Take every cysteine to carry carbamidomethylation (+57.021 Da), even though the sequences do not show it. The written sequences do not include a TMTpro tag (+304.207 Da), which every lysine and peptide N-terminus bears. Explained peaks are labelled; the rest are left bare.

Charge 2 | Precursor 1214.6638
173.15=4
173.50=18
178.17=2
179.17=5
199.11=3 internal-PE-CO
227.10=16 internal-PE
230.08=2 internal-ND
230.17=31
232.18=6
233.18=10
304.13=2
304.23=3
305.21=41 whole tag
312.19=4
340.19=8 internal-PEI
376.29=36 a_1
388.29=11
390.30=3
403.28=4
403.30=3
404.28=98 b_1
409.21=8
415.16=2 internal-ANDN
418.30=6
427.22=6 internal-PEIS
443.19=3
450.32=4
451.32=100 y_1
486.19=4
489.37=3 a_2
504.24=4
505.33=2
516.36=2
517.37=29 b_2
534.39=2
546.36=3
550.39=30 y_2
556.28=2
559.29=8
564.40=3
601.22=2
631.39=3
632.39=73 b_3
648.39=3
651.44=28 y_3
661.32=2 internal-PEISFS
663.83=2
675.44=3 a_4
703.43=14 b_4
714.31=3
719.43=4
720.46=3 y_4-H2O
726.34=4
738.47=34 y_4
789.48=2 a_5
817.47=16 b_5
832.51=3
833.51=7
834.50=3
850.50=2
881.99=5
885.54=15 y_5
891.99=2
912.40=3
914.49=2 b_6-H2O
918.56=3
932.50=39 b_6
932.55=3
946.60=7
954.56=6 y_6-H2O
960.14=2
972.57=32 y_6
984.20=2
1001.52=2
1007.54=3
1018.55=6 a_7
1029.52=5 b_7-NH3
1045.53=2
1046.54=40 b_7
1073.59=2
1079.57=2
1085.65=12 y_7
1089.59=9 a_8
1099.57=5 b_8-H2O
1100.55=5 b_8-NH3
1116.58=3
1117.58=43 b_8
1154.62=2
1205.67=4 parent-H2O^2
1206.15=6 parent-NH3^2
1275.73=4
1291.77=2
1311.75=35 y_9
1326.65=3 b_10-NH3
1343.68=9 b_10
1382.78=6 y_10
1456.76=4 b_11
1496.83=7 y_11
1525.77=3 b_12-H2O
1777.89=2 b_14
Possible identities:
1. VLDANDNAPEISFSTVK | very strong, 99%
Calculated mass: 2427.3143 Da; Bond coverage: 15 of 16; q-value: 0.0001; Observed mass: 2427.313 Da

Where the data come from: Material from Rattus norvegicus was analysed. Sample details: material: whole brain. Peptides were generated by digestion with trypsin. Acquired on Orbitrap Fusion with HCD.